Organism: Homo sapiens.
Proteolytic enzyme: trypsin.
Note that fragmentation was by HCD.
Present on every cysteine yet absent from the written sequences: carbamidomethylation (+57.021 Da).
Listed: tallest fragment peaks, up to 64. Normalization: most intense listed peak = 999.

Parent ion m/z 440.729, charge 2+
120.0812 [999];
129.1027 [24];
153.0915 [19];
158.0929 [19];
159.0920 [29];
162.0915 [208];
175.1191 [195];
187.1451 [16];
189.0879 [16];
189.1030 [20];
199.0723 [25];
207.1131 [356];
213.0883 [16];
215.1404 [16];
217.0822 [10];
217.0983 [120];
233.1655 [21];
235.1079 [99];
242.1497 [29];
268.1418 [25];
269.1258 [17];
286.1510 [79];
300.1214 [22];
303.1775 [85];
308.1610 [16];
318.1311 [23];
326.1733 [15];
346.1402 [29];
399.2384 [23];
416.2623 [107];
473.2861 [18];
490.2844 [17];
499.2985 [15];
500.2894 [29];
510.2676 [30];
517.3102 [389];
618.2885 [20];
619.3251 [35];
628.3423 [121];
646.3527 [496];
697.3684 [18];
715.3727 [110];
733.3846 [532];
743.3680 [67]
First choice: FSQ[Deamidated]TLQR (prob. 99%)
Calculated mass: 879.4450 Da; Share of listed intensity explained: 86%; Bonds covered: 6 of 6; Neutral mass: 879.443 Da; Order taken from the database: none
Identified fragments: {"F immonium": 120.0812, "y6": 733.3846, "y5": 646.3527, "y4": 517.3102, "a2": 207.1131, "y1": 175.1191, "y5-H2O": 628.3423, "b2-H2O": 217.0983, "y6-H2O": 715.3727, "y3": 416.2623, "b2": 235.1079, "y2": 303.1775, "y2-NH3": 286.1510, "b3-H2O": 346.1402, "internal LQ": 242.1497, "internal SQ[Deamidated]-H2O": 199.0723, "internal SQ[Deamidated]T": 318.1311, "y3-NH3": 399.2384, "internal SQ[Deamidated]T-H2O": 300.1214, "y1-NH3": 158.0929, "internal SQ[Deamidated]-CO": 189.0879, "internal TL-CO": 187.1451, "internal TL": 215.1404, "y4-H2O": 499.2985, "internal SQ[Deamidated]": 217.0822}